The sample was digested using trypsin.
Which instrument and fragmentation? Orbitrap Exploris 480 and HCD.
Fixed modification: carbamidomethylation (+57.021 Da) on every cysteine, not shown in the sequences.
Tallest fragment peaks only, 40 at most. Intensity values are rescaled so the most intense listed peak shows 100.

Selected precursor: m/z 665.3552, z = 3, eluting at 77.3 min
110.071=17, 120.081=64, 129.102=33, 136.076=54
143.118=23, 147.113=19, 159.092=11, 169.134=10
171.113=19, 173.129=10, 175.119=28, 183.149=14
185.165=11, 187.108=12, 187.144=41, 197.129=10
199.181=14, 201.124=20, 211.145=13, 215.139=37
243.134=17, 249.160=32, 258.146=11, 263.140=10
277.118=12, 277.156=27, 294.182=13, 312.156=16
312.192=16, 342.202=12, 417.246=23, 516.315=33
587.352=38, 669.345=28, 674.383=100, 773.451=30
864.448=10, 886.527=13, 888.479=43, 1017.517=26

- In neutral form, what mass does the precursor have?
  The expression (m/z − 1.00728) × 3 evaluates to 1993.044 Da.

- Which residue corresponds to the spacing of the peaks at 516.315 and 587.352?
  The peaks are 71.037 apart, matching alanine (A) with residue mass 71.037.

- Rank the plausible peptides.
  {"LYFEPLTLEDVSAVLER": 0.99}

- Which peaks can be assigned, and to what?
  F immonium 120.081, Y immonium 136.076, int AV-CO 143.118, int AV 171.113, y1 175.119, int PL-CO 183.149, int VS 187.108, int LT-CO 187.144, int LT-H2O 197.129, int PL 211.145, int LT 215.139, int LE 243.134, a2 249.160, int VSA 258.146, int FE 277.118, b2 277.156, y5++ 294.182, int PLT 312.192, int VLE 342.202, y3 417.246, y4 516.315, y5 587.352, int PLTLED 669.345, y6 674.383, y7 773.451, b7 864.448, y8 888.479, y9 1017.517

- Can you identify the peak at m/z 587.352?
  The peak at m/z 587.352 is the ion y5, which here means the last 5 residues (AVLER), charge 1+.

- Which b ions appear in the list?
  b2 and b7.